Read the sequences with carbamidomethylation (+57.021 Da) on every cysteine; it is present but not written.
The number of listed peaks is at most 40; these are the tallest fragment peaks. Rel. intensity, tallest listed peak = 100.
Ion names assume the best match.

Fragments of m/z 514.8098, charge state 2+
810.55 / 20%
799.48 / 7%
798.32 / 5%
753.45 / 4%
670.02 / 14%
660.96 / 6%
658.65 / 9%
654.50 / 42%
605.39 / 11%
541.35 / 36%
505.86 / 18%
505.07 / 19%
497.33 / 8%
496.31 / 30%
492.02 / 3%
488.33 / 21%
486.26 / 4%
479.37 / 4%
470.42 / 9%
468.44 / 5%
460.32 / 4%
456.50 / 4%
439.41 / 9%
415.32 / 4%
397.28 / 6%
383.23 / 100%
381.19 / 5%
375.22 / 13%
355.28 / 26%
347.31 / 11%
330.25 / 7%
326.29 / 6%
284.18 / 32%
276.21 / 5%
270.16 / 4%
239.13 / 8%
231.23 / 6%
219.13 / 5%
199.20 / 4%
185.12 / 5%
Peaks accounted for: 219.13 (b2), 276.21 (b3), 330.25 (y3-NH3), 347.31 (y3), 375.22 (b4), 460.32 (a5), 470.42 (y9-H2O^2 or b5-H2O), 479.37 (y9^2), 488.33 (b5), 541.35 (y5), 654.50 (y6), 753.45 (y7), 810.55 (y8)
Top candidate: AFGVLPPISK (confidence 0.99)
Formula: C50H81N11O12
Monoisotopic mass: 1027.6066 Da
Bond coverage: 6 of 9
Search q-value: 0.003
Taxon: Bacillus subtilis
Residues the ladder does not order: I8-K10

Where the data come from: The sample derives from Bacillus subtilis subsp. subtilis str. 168. Cleaved with trypsin. Fragmentation type: CID. Fragment masses are of low resolution, good to about 0.5 m/z.